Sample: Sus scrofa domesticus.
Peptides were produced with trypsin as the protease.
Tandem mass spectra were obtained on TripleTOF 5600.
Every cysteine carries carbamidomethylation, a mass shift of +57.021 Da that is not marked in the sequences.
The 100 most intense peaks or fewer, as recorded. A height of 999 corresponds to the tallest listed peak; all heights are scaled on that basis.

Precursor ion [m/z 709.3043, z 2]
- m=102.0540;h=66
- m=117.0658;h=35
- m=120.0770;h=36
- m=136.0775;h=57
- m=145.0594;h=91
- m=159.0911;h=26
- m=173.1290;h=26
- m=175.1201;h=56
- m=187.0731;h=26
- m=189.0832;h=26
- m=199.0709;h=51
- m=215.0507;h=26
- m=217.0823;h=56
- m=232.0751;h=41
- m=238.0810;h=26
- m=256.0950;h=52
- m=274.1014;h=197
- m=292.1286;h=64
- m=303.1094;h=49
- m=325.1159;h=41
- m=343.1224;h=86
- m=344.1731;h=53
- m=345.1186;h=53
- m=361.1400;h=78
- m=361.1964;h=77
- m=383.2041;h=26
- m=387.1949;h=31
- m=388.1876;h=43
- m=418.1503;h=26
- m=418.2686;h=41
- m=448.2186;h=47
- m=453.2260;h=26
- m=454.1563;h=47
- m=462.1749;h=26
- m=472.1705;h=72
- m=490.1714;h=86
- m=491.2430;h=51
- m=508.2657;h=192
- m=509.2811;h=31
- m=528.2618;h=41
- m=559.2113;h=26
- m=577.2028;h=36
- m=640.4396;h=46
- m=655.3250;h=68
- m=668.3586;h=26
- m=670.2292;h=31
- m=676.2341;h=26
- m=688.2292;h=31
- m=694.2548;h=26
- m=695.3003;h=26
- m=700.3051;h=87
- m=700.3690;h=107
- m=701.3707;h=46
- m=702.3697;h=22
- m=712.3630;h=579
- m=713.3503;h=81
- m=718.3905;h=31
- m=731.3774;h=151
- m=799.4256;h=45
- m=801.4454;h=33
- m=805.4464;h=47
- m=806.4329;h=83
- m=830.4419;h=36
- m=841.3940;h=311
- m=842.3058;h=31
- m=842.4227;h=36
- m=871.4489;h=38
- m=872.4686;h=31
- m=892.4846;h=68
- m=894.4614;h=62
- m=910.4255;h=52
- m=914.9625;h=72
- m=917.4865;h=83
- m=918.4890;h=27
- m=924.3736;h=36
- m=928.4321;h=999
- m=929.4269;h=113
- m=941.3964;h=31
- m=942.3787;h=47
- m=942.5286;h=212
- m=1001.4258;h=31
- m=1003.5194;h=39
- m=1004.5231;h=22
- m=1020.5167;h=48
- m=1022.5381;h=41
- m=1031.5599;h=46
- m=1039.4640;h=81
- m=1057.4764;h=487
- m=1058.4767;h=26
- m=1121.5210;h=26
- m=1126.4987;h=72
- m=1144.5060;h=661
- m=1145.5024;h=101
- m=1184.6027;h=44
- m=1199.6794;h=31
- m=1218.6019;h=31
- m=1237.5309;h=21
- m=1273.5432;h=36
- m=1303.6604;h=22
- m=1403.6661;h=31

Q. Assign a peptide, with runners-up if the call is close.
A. SGESESEGFFWR - confident

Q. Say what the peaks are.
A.
- y1, 175.1201
- y2, 361.1964
- y3, 508.2657
- y4, 655.3250
- y5, 712.3630
- y6, 841.3940
- y7, 928.4321
- y8, 1057.4764
- y9, 1144.5060
- y10, 1273.5432
- b2, 145.0594
- b3, 274.1014
- b4, 361.1400
- b5, 490.1714
- b6, 577.2028
- y2-NH3, 344.1731
- y3-NH3, 491.2430
- y7-H2O, 910.4255
- y8-H2O, 1039.4640
- y9-H2O, 1126.4987
- b3-H2O, 256.0950
- b4-H2O, 343.1224
- b5-H2O, 472.1705
- b7-H2O, 688.2292
- a2, 117.0658
- prec-H2O^2+, 700.3051
- internal ES-H2O, 199.0709
- internal ES, 217.0823
- imm E, 102.0540
- imm W, 159.0911
- y8 isotope, 1058.4767
- y9 isotope, 1145.5024

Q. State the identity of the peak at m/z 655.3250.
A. At m/z 655.3250 the ion is y4, which denotes the last 4 residues (FFWR), charge 1+.

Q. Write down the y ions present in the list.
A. y1, y2, y3, y4, y5, y6, y7, y8, y9 and y10.

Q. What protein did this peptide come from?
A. Leucine-rich repeat-containing protein 37A2 (LOC100626147, A0A287B9V6), residues 1407 to 1418; number of other genes with the same peptide: 6.